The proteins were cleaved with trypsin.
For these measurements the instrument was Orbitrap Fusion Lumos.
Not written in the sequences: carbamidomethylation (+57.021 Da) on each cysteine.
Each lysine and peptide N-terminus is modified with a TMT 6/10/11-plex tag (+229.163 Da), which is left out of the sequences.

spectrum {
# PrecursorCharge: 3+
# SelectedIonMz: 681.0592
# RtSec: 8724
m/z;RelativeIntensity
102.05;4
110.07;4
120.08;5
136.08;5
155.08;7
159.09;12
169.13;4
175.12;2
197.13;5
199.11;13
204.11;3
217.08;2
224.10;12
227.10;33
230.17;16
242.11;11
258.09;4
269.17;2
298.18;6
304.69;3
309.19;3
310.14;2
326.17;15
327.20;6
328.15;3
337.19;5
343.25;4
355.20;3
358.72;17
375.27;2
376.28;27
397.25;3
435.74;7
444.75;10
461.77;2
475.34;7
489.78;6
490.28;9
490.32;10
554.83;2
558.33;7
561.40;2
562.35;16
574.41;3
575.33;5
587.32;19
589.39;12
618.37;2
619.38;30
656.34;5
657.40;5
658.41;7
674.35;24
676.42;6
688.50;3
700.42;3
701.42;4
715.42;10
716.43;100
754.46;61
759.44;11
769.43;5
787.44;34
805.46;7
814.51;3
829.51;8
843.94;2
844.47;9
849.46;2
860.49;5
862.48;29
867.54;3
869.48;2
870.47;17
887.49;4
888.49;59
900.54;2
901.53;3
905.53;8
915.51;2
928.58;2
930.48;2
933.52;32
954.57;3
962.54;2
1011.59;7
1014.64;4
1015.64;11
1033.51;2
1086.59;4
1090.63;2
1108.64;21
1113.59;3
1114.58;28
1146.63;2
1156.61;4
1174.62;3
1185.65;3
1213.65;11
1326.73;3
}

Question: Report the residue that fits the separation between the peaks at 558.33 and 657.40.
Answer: Observed 99.07, residue mass 99.07, matched to valine (V).

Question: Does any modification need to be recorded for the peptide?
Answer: No, nothing to report.

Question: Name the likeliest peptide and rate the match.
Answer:
1) LFVSEGAPGSLPVLAAAGR (99%)

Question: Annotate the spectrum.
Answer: 754.46 = y8, 933.52 = b7, 862.48 = b6, 1108.64 = y12, 230.17 = cleaved tag, 589.39 = b3, 224.10 = PGS-H2O internal, 242.11 = PGS internal, 490.32 = b2, 905.53 = a7, 1011.59 = y11, 805.46 = b5, 558.33 = y6, 658.41 = b4-H2O, 676.42 = b4, 298.18 = SLP internal, 327.20 = LAAA internal, 120.08 = immonium F, 657.40 = y7, 343.25 = b1, 1156.61 = b10-H2O, 102.05 = immonium E, 355.20 = PGSL internal, 867.54 = y9, 1174.62 = b10, 954.57 = y10, 561.40 = a3, 1090.63 = y12-H2O, 175.12 = y1, 554.83 = y12 2+, 915.51 = b7-H2O, 1146.63 = a10